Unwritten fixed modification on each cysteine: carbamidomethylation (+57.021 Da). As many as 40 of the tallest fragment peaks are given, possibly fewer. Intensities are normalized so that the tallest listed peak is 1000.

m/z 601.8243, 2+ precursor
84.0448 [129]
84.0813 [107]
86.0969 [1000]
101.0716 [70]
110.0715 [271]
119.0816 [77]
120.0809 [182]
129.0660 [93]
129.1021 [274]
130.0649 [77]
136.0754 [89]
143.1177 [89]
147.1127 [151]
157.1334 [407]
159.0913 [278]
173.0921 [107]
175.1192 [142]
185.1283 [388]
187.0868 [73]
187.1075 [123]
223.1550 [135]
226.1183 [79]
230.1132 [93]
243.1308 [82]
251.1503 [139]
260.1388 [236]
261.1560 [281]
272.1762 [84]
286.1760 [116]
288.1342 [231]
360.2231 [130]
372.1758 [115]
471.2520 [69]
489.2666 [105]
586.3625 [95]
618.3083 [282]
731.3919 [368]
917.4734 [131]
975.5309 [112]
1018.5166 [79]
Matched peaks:
84.0448: immonium E-H2O
84.0813: immonium K-NH3
86.0969: immonium L/I
129.1021: y1-H2O+
147.1127: y1+
157.1334: a2+
159.0913: immonium W
173.0921: int(AT)
185.1283: b2+
260.1388: int(TW-CO)
261.1560: y2+
286.1760: b3+
288.1342: int(TW)
360.2231: y3+
372.1758: int(IEE)
471.2520: y4-H2O+
489.2666: y4+
618.3083: y5+
731.3919: y6+
917.4734: y7+
1018.5166: y8+
Candidate: LATWIEEVNK
Confidence: 0.99
Could also be: none
Mods: none; Chemical formula: C55H87N13O17; Protein: glutathione transferase (GSTL7, I1NA39); Neutral mass: 1201.634 Da

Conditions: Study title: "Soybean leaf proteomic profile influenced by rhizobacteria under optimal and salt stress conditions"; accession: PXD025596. Derived from Glycine max. Sample details: material: leaf; setting: growth chamber, vermiculite; time: 28 days after planting. Proteins were subjected to digestion with trypsin. Spectrometer: Q Exactive HF.